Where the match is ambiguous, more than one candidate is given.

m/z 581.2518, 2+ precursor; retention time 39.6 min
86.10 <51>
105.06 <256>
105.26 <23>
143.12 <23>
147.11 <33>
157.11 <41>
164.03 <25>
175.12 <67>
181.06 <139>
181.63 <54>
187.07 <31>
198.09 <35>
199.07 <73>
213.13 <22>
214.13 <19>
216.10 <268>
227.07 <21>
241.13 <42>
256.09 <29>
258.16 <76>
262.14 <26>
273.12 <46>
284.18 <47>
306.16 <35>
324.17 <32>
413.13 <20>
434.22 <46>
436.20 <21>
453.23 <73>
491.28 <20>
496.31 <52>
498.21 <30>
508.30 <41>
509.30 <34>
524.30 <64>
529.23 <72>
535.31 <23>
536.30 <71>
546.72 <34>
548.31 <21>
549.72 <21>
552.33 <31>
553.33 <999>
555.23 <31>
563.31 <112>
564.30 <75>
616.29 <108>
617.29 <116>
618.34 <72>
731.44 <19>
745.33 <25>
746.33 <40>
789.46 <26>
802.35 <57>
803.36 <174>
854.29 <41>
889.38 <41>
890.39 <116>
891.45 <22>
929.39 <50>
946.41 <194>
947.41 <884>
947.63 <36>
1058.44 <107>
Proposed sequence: SQGSGEYFMR, almost certain
Mods: none
Molecular formula: C49H72N14O17S
Matched intensity: 20%
Bonds covered: 8 of 9
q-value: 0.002
Measured neutral mass: 1160.489 Da
Termini: one end was not made by the enzyme
Order not fixed by the main ion series: S1-Q2
Labelled peaks:
157.11  y1-H2O
175.12  y1
198.09  b2-H2O
199.07  b2-NH3
216.10  b2
256.09  b3-NH3
273.12  b3
306.16  y2
436.20  y3-NH3
453.23  y3
616.29  y4
745.33  y5
802.35  y6
889.38  y7
946.41  y8

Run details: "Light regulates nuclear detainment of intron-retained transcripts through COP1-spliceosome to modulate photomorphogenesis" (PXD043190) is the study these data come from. The sample is from Arabidopsis thaliana. Experimental condition: genotype: DCS1 overexpression (YFP tag); treatment: immunoprecipitation bait DCS1 (YFP tag). Cleaved with trypsin. The instrument in this experiment was Orbitrap Fusion; ions were fragmented by HCD.